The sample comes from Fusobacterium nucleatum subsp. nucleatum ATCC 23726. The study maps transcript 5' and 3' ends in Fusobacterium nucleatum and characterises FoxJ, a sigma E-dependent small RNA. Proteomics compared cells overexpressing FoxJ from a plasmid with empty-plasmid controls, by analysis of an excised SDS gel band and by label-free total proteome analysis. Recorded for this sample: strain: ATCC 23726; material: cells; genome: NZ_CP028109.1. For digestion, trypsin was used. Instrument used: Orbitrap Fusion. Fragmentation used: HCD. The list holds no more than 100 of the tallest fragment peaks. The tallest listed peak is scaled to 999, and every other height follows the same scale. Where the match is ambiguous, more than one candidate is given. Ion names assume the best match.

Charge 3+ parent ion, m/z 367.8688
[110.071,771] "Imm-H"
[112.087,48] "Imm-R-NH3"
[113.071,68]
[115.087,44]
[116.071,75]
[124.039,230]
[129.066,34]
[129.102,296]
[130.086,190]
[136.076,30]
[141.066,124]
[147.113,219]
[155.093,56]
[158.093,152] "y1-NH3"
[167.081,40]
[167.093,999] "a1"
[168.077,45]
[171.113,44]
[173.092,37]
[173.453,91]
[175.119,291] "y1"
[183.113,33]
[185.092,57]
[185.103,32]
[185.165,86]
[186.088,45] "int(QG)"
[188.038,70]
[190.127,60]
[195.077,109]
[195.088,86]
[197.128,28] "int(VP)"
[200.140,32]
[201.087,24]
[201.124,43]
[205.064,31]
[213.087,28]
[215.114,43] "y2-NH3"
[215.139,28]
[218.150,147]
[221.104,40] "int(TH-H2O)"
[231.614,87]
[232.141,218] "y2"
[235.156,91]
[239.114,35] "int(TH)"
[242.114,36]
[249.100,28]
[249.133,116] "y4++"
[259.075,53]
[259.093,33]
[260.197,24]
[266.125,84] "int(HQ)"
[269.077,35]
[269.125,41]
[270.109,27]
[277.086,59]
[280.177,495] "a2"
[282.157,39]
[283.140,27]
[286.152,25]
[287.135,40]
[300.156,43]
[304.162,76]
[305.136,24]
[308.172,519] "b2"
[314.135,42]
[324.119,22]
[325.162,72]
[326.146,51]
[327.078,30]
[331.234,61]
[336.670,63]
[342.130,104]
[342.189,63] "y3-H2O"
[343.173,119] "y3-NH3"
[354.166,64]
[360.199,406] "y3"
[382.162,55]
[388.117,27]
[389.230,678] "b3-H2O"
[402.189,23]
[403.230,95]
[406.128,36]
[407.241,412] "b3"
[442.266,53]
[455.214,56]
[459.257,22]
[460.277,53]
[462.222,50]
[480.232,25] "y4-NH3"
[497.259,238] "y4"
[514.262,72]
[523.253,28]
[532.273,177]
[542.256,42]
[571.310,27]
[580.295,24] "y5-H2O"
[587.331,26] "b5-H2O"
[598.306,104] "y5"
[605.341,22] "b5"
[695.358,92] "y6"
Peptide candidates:
#1 H[+57.0215]IVPTHQGR (prob. 85%)
#2 [+57.0215]-HIVPTHQGR (prob. 5%)
Formula: C47H76N18O13
Calculated monoisotopic mass: 1100.5839 Da
Intensity explained: 57%
Taxon: Fusobacterium nucleatum
Measured neutral mass: 1100.585 Da
Residues the ladder does not order: H1-I2